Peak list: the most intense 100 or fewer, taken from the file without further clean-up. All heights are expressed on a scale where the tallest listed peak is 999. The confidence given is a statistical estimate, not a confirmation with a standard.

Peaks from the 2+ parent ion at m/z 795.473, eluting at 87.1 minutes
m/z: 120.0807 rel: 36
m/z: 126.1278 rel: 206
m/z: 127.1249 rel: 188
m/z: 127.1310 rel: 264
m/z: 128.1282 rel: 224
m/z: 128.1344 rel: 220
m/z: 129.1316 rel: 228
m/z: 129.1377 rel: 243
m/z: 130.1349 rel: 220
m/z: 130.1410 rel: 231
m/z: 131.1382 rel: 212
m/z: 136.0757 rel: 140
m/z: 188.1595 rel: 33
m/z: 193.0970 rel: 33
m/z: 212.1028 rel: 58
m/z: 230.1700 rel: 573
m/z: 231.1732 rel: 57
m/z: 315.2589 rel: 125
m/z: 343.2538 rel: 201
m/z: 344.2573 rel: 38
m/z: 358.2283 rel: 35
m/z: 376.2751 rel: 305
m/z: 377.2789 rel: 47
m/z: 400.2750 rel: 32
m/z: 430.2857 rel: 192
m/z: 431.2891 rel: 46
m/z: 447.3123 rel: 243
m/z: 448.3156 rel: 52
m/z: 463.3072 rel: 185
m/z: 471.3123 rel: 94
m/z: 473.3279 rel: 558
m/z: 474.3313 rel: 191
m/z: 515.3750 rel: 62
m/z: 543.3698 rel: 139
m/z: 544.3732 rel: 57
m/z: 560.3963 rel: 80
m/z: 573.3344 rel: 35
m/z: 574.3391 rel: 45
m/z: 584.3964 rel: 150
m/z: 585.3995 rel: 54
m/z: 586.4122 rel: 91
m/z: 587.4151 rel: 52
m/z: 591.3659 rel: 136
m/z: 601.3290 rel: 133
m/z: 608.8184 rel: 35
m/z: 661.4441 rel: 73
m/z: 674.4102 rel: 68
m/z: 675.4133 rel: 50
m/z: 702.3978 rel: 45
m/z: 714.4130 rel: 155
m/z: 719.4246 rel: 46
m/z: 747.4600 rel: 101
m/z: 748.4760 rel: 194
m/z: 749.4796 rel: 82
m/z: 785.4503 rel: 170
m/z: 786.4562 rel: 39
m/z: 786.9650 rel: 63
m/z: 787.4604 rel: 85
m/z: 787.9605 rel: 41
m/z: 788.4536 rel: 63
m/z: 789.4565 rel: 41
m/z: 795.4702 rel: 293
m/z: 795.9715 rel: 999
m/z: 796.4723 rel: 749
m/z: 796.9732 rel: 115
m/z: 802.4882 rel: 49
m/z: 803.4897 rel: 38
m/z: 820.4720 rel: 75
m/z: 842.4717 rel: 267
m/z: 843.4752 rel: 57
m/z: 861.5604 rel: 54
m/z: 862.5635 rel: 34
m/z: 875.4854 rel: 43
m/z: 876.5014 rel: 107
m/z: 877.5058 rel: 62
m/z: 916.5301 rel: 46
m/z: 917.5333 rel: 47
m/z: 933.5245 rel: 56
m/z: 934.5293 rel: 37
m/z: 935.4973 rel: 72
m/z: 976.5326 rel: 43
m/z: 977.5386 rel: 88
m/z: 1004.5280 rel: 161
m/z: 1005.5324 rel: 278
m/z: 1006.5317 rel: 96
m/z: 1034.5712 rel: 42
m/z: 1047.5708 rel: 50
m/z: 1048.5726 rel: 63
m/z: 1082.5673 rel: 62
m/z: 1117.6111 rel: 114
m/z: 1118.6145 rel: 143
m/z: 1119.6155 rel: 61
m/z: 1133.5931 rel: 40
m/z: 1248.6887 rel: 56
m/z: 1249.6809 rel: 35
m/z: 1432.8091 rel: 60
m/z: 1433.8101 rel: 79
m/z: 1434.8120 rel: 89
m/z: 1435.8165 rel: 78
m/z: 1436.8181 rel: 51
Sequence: (+229.16)-LSIMNSELPK(+229.16)
How sure: 0.99
Alternative assignments: none
Chemical formula: C65[13C]8H126N14[15N]2O20S | Calculated mass: 1588.9264 Da | Backbone bonds with an ion: 9 of 9 | Observed mass: 1588.931 Da | Order not fixed by the main ion series: none
Fragment annotation: 230.1700 = tag ion; 473.3279 = y2; 376.2751 = y1; 795.4702 = parent²⁺; 127.1310 = tag reporter; 129.1377 = tag reporter; 130.1410 = tag reporter; 129.1316 = tag reporter; 128.1282 = tag reporter; 130.1349 = tag reporter; 128.1344 = tag reporter; 131.1382 = tag reporter; 126.1278 = tag reporter; 343.2538 = b1; 430.2857 = b2; 474.3313 = y2 13C; 127.1249 = tag reporter; 1004.5280 = b7; 1118.6145 = b8 13C; 543.3698 = b3; 315.2589 = a1; 1117.6111 = b8; 586.4122 = y3; 674.4102 = b4; 788.4536 = b5; 1048.5726 = y7 13C; 515.3750 = a3; 1119.6155 = b8 13C2; 544.3732 = b3 13C; 231.1732 = tag ion 13C; 587.4151 = y3 13C; 1047.5708 = y7; 675.4133 = b4 13C; 802.4882 = y5; 917.5333 = y6 13C; 377.2789 = y1 13C; 916.5301 = y6; 431.2891 = b2 13C; 875.4854 = b6; 976.5326 = a7; 789.4565 = b5 13C; 344.2573 = b1 13C; 803.4897 = y5 13C
Looks chimeric with: (+229.16)-IGAIYEGTTNM(+15.99)QLSTIAK(+229.16) (3+, m/z 795.78): 400.2750 = b2; 447.3123 = y2; 471.3123 = b3; 560.3963 = y3; 584.3964 = b4; 661.4441 = y4; 747.4600 = b5; 748.4760 = y5; 861.5604 = y6; 876.5014 = b6; 933.5245 = b7; 1034.5712 = b8

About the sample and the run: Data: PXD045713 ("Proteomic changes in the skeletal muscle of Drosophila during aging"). The sample was obtained from Drosophila melanogaster. The sample: run type: fraction series; strain: w1118; material: thorax (skeletal muscle), male; mixed conditions: age 1 week and 8 weeks; fraction: 6. Protease for the digest: trypsin. Instrument = Orbitrap Fusion; fragmentation = HCD.